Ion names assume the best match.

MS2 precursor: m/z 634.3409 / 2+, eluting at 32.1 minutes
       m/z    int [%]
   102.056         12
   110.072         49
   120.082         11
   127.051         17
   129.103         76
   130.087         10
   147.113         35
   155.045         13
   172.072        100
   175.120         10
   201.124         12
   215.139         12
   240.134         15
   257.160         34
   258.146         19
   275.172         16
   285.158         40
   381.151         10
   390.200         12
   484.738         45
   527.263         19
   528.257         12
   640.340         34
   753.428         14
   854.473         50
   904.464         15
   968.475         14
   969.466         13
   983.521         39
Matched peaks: 102.06 [immonium E]; 110.07 [immonium H]; 129.10 [y1-H2O]; 130.09 [y1-NH3]; 147.11 [y1]; 155.05 [b2-NH3]; 172.07 [b2]; 215.14 [TL internal]; 257.16 [a3]; 258.15 [y2-NH3]; 275.17 [y2]; 285.16 [b3]; 381.15 [HDQ internal]; 390.20 [y3]; 527.26 [y4]; 640.34 [y5]; 753.43 [y6]; 854.47 [y7]; 983.52 [y8]
Peptide call: GNLETLLHDQK
Confidence: very strong, 99%
PTMs: none
Calculated mass: 1266.6568 Da
Precursor error: +8.2 ppm
Matched intensity: 78%
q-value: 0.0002
Species: Dictyostelium discoideum
Residues whose order the peaks leave open: G1-N2

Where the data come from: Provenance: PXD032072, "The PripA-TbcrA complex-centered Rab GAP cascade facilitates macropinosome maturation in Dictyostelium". The sample was obtained from Dictyostelium discoideum. The protease used was trypsin. The peptide ions were fragmented by HCD; the mass spectrometer was Q Exactive.